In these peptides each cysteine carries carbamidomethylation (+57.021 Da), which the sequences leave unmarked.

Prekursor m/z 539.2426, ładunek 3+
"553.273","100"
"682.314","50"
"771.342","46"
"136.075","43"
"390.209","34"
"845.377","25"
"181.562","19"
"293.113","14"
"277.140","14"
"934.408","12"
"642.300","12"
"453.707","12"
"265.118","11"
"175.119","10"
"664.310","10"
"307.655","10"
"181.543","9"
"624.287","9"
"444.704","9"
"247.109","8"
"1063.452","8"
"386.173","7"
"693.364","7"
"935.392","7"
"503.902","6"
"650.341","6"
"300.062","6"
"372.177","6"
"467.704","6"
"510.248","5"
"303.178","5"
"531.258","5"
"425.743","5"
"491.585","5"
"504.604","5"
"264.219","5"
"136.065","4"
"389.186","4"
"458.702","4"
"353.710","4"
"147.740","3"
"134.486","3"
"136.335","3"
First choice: AQHGTFEYEYSQR (0.99)
Modifications: none | Precursor mass error: -0.2 ppm | Explained intensity: 73% | Taxon: Mus musculus | Neutral mass: 1614.706 Da | Specificity: one end was not made by the enzyme | Residues the ladder does not order: A1-F6
Annotated peaks:
"553.273","100" y4
"682.314","50" y5
"771.342","46" b7
"136.075","43" imm(Y)
"390.209","34" y3
"845.377","25" y6
"181.562","19" ?
"293.113","14" internal EY
"277.140","14" y4++
"934.408","12" b8
"642.300","12" b6
"453.707","12" ?
"265.118","11" internal EY-CO
"175.119","10" y1
"664.310","10" y5-H2O
"307.655","10" ?
"181.543","9" ?
"624.287","9" b6-H2O
"444.704","9" ?
"247.109","8" ?
"1063.452","8" b9
"386.173","7" b7++
"693.364","7" ?
"935.392","7" ?
"503.902","6" ?
"650.341","6" ?
"300.062","6" ?
"372.177","6" ?
"467.704","6" b8++
"510.248","5" ?
"303.178","5" y2
"531.258","5" ?
"425.743","5" ?
"491.585","5" ?
"504.604","5" ?
"264.219","5" ?
"136.065","4" ?
"389.186","4" ?
"458.702","4" b8-H2O++
"353.710","4" ?
"147.740","3" ?
"134.486","3" ?
"136.335","3" ?

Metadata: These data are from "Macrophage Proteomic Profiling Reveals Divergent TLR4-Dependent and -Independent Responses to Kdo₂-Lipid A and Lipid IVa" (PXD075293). The sample material stems from Mus musculus. The sample: strain: immortalized bone-marrow-derived macrophages (iBMDM); material: cells; genotype: AOAH knockout; treatment: Pam3CSK4 priming then transfected Kdo2-lipid A (double stimulation); time: 6 h priming then 24 h transfection. Protein digestion was performed with trypsin. Fragment spectra were generated by HCD and measured on LTQ Orbitrap Elite.